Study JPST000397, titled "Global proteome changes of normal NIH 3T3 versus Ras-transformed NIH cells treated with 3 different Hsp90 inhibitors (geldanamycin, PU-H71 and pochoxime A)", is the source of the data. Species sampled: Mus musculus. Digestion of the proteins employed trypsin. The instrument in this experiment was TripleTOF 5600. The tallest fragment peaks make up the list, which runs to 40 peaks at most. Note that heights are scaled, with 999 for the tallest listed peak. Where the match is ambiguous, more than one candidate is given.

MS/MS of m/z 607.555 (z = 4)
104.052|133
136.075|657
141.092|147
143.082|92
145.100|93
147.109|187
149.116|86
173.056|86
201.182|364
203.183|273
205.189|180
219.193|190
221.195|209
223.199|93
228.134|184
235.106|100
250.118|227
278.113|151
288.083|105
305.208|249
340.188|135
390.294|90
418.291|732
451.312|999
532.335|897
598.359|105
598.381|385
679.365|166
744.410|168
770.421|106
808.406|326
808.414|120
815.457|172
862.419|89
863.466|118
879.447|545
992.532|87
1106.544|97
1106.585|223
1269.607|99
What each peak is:
451.312: y1 +K(itraq8)
598.381: y2 +F
770.421: y4 +GD
418.291: b1 +(itraq8)-L
532.335: b2 +N
679.365: b3 +M(ox)
808.414: b4 +E
879.447: b5 +A
992.532: b6 +I
1106.585: b7 +N
744.410: b4-CH4SO
862.419: b5-NH3
390.294: a1
228.134: int IN
250.118: int NY-CO
278.113: int NY
104.052: imm M
136.075: imm Y
305.208: intact tag
Peptide: (itraq8)-LNM(ox)EAINYMAADGDFK(itraq8)
Reliability: 0.99
Alternatives: none
Chemical formula: C92[13C]14H167N25[15N]2O33S2; Calculated monoisotopic mass: 2426.2071 Da; Bond coverage: 10 of 15; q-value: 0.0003; Protein match: Galectin-1 (Lgals1, P16045)